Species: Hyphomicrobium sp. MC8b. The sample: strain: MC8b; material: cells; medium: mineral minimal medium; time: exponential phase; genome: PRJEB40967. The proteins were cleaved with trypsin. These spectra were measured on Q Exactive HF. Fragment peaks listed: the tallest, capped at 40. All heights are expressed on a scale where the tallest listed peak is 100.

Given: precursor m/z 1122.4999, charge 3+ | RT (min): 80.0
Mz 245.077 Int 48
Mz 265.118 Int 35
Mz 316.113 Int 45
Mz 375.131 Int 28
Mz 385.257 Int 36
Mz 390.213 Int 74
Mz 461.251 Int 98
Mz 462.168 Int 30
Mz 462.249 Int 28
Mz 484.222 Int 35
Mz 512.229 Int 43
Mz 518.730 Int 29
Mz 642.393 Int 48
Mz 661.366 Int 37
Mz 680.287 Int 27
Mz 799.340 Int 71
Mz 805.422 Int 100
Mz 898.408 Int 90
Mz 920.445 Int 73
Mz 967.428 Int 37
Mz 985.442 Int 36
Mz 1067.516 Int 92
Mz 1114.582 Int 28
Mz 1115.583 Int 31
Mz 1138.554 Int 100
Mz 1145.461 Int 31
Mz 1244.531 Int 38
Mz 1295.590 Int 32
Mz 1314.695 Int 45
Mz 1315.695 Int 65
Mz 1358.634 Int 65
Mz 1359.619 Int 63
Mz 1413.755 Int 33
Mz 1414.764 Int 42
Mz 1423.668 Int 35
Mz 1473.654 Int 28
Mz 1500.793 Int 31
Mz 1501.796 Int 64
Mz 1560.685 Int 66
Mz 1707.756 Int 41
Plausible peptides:
1. MQHVTADVSC[+57.0215]IDDSVFSDGYAFDGSSIAGWK - 0.90
Formula: C146H213N37O51S2
Backbone bonds with an ion: 11 of 30
Source protein: Glutamine synthetase (HYPDE_34038, N0BEE7)
Precursor neutral mass: 3364.478 Da
Peak labels:
390.213	y3
461.251	y4
462.168	DVSC[+57.0215] internal
661.366	y6
805.422	y8
920.445	y9
1067.516	y10
1138.554	y11
1358.634	y13
1473.654	y14
1560.685	y15
1707.756	y16